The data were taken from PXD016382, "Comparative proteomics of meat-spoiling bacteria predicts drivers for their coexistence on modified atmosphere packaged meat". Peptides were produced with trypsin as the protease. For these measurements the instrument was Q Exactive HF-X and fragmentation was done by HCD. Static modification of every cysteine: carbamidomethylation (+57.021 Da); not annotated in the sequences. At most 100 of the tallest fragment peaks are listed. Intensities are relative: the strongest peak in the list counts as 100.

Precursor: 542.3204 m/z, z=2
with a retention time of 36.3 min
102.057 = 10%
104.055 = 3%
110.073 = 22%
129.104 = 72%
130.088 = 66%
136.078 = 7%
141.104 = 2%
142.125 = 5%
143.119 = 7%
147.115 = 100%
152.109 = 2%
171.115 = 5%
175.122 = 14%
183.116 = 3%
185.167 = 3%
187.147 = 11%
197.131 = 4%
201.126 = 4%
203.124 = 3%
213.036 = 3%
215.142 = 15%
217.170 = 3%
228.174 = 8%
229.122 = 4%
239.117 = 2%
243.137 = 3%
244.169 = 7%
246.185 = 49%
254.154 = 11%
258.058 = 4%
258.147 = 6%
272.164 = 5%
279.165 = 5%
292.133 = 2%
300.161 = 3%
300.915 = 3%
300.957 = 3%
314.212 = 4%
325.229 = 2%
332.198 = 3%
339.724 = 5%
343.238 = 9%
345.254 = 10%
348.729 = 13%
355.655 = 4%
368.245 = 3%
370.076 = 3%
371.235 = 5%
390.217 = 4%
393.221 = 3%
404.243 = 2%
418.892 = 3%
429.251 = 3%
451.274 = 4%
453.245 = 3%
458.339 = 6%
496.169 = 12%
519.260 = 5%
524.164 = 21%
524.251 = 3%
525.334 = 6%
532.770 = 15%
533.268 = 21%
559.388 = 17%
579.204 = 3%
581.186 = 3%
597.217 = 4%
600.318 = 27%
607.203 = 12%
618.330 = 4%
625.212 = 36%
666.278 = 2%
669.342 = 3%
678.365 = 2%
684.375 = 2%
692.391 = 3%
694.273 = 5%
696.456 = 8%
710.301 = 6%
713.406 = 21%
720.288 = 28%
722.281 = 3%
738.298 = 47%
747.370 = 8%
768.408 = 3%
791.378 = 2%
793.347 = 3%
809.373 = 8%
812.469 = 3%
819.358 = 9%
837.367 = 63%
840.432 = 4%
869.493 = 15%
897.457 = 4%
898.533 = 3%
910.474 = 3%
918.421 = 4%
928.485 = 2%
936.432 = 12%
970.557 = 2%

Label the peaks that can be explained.
147.115 is y1, 332.198 is y4, 600.318 is y7, 713.406 is y8, 812.469 is y9, 869.493 is y10, 215.142 is b2, 272.164 is b3, 371.235 is b4, 129.104 is y1-H2O, 130.088 is y1-NH3, 258.147 is y3-NH3, 197.131 is b2-H2O, 254.154 is b3-H2O, 187.147 is a2, 244.169 is a3, 343.238 is a4

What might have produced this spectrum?
LTGVLGPNGAGK [secure]

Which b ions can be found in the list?
b2, b3 and b4.

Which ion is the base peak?
The peak at m/z 147.115 comes from y1, that is, the last residue (K), charge 1+.

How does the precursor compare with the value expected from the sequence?
With a calculated m/z of 542.3115, the error comes to +16.4 ppm.